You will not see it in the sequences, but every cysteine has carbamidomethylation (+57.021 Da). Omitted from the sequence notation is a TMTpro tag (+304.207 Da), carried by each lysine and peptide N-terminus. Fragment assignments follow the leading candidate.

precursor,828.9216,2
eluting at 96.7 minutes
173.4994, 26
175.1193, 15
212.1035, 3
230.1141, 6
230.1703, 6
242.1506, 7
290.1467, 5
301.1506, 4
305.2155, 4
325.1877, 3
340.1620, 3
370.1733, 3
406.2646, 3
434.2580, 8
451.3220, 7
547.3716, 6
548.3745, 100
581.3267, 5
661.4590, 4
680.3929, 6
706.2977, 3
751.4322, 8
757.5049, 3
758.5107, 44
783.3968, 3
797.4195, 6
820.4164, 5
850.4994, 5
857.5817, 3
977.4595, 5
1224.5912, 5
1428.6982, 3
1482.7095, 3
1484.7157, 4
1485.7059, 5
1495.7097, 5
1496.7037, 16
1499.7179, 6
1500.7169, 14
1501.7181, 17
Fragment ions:
  175.1193 y1+
  290.1467 y2+
  305.2155 tag ion
  406.2646 a1+
  434.2580 b1+
  581.3267 b2+
  680.3929 b3+
  706.2977 y6+
  751.4322 b4+
  820.4164 p-NH3++
  850.4994 b5+
  977.4595 y9+
Likeliest peptide: EFVAVTGTEEDR, 0.99
Formula: C65[13C]7H114N16[15N]2O26
Error: -2.5 ppm
Matched intensity: 18%
Source protein: NSFL1 cofactor p47 (Nsfl1c, Q9CZ44)
Species: Mus musculus

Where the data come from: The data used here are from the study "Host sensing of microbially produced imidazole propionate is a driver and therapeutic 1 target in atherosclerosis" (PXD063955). The sample is from Mus musculus. The digesting enzyme was trypsin. Instrument: Orbitrap Fusion; fragmentation: HCD.